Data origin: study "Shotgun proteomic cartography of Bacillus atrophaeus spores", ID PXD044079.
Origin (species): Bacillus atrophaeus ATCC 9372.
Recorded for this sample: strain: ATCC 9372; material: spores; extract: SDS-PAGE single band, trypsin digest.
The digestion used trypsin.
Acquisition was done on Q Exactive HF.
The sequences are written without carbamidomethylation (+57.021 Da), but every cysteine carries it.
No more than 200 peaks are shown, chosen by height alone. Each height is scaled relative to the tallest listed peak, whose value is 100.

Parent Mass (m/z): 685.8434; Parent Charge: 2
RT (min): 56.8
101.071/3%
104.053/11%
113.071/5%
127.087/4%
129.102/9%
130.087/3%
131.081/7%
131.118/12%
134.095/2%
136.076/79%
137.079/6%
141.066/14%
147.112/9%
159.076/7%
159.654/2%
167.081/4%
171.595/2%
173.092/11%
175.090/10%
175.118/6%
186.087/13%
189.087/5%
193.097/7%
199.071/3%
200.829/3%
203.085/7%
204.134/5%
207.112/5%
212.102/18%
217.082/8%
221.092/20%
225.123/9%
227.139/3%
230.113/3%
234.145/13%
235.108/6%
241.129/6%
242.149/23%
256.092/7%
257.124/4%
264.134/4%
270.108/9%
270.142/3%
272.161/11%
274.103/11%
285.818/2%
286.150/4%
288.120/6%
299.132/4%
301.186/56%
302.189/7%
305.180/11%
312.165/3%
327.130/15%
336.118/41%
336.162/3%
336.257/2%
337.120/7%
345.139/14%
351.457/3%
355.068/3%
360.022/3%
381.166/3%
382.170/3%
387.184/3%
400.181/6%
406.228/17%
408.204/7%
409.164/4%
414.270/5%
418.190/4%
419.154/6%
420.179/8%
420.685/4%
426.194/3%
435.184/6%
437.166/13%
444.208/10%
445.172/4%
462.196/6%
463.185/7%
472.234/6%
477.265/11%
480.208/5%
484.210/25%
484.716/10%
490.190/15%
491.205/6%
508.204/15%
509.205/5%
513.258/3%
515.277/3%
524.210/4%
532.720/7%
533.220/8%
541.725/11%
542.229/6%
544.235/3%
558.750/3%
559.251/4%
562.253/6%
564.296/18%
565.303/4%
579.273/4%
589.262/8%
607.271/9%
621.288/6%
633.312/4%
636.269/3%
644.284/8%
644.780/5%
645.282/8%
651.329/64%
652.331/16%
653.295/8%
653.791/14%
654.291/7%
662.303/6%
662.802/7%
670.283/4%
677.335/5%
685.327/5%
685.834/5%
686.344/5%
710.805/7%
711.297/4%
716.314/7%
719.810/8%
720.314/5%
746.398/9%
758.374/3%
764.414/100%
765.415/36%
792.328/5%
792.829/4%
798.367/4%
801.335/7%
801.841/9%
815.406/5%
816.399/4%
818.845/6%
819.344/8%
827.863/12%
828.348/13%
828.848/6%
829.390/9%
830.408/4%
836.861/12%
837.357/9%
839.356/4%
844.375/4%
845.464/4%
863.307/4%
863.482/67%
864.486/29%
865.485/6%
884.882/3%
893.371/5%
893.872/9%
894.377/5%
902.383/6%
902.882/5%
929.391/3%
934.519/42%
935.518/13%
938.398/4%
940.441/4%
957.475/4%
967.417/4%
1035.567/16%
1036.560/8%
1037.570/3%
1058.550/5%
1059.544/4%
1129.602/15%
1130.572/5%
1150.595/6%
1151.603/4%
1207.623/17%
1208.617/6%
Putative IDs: {"YGDTAVLSSATASK": "confident"}
Modified residues: none
Calculated mass: 1369.6725 Da
Matched intensity: 52%
Bonds covered: 13 of 13
Measured neutral mass: 1369.672 Da
Order not shown by the fragments: none
Fragment annotation: 129.102 [y1-18], 130.087 [y1-17], 131.081 [internal-SA-28], 136.076 [imm(Y)], 137.079 [imm(Y) 13C], 141.066 [internal-SA-18], 147.112 [y1], 159.076 [internal-SA], 173.092 [internal-TA], 189.087 [internal-DT-28], 193.097 [a2], 199.071 [internal-DT-18], 217.082 [internal-DT], 221.092 [b2], 234.145 [y2], 256.092 [internal-GDT-18], 270.108 [internal-DTA-18], 272.161 [internal-TAV], 274.103 [internal-GDT], 288.120 [internal-DTA], 305.180 [y3], 336.118 [b3], 337.120 [b3 13C], 345.139 [internal-GDTA], 406.228 [y4], 419.154 [b4-18], 437.166 [b4], 477.265 [y5], 480.208 [a5], 490.190 [b5-18], 508.204 [b5], 509.205 [b5 13C], 564.296 [y6], 565.303 [y6 13C], 579.273 [a6], 589.262 [b6-18], 607.271 [b6], 651.329 [y7], 652.331 [y7 13C], 677.335 [precursor-17^2], 746.398 [y8-18], 764.414 [y8], 765.415 [y8 13C], 845.464 [y9-18], 863.482 [y9], 864.486 [y9 13C], 865.485 [y9 13C2], 934.519 [y10], 935.518 [y10 13C], 1035.567 [y11], 1150.595 [y12], 1151.603 [y12 13C], 1207.623 [y13], 1208.617 [y13 13C]